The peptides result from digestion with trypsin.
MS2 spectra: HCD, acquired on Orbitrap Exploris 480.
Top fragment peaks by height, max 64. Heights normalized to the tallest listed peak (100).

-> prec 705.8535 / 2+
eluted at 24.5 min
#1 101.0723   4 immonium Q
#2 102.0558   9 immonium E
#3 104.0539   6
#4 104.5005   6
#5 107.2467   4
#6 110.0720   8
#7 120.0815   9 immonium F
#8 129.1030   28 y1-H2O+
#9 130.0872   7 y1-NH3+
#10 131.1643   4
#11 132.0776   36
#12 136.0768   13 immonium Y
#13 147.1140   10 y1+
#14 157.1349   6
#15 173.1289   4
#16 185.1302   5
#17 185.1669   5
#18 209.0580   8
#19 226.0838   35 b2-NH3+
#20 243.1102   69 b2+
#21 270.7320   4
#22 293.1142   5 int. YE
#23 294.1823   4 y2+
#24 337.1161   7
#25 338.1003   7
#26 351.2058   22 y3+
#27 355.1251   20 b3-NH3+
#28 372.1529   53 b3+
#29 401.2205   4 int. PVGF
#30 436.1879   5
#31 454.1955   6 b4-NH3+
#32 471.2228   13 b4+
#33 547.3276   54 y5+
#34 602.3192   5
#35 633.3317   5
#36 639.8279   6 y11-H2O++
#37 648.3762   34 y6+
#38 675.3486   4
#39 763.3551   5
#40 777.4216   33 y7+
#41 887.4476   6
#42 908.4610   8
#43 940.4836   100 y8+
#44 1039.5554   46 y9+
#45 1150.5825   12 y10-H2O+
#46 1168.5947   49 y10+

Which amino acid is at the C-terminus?
Lysine (K).

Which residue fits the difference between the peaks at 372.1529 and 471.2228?
The distance between the peaks is 99.0699, which fits the residue mass of valine (V), 99.0684.

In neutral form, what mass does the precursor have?
Take the m/z, subtract 1.00728, multiply what remains by 2, and you get 1409.692 Da.

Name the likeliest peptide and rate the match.
NQEVYETPVGFK
Match probability: 99%